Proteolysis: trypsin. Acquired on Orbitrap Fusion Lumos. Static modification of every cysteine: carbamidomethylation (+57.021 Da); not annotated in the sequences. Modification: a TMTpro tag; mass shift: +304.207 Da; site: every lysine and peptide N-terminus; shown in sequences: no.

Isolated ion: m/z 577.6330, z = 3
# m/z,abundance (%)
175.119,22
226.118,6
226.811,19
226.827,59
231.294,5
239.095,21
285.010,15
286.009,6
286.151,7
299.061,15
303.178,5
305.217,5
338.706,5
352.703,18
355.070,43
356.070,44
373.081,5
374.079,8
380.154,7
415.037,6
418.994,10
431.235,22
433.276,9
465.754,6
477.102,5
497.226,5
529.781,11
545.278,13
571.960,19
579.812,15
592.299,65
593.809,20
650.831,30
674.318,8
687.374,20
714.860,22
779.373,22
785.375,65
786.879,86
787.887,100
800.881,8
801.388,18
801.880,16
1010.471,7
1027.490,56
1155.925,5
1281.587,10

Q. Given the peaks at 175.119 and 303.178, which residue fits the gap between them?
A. It works out to 128.059, which fits glutamine (Q) (residue mass 128.059).

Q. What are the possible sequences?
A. QDRPQ(+0.98)QQNQQR (prob. 90%)

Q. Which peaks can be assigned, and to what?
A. y1 = 175.12, y2-NH3 = 286.15, y2 = 303.18, b3++ = 352.70, y3 = 431.24, b1 = 433.28, b5++ = 465.75, b6++ = 529.78, y4 = 545.28, prec-NH3+++ = 571.96, y9++ = 592.30, b7++ = 593.81, b8++ = 650.83, b3-NH3 = 687.37, b9++ = 714.86, y6 = 801.39, y8-NH3 = 1010.47, y8 = 1027.49, y10-NH3 = 1281.59

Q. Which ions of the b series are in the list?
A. b1, b3, b5, b6, b7, b8 and b9.

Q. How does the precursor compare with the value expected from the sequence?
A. Against the calculated m/z of 577.6333, the error is -0.5 ppm.